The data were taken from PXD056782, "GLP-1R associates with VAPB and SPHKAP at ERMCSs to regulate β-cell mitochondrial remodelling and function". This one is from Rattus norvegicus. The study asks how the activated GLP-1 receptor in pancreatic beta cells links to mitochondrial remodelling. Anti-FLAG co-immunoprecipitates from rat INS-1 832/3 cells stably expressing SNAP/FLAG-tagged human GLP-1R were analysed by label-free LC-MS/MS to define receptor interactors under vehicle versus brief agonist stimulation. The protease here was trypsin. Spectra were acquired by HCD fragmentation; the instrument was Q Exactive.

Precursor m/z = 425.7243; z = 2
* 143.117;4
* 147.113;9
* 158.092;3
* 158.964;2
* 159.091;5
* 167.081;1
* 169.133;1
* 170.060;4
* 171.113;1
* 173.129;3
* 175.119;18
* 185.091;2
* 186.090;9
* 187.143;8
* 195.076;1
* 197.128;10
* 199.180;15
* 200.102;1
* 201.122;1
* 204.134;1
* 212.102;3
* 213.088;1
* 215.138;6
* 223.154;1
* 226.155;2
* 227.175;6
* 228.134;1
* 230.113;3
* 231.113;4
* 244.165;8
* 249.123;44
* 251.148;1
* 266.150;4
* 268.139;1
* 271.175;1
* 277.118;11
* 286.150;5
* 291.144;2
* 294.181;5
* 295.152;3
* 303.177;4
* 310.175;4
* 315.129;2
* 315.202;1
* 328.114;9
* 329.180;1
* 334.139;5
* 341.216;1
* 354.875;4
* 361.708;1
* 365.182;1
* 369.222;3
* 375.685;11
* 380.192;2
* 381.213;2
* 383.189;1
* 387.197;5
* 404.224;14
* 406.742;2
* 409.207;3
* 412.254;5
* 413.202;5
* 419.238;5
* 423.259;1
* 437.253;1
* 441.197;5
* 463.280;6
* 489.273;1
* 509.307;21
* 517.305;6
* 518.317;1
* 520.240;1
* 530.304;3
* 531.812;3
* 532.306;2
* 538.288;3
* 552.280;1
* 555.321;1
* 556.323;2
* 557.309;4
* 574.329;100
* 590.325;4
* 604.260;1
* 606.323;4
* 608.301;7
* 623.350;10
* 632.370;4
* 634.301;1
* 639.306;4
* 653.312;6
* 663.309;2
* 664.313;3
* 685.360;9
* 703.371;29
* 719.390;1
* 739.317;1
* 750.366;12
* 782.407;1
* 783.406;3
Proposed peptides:
* FEGLTQR (near certain)
Calculated mass: 849.4345 Da | Precursor error: -0.5 ppm | Explained intensity: 51% | Backbone bonds with an ion: 6 of 6 | Precursor neutral mass: 849.434 Da | Order not shown by the fragments: none
Fragment annotation:
mz,ion
143.117,int. GL-CO
158.092,y1-NH3
171.113,int. GL
175.119,y1
187.143,int. LT-CO
197.128,int. LT-H2O
212.102,int. TQ-H2O
215.138,int. LT
230.113,int. TQ
249.123,a2
277.118,b2
286.150,y2-NH3
303.177,y2
334.139,b3
387.197,y3-NH3
404.224,y3
517.305,y4
556.323,y5-H2O
574.329,y5
685.360,y6-H2O
703.371,y6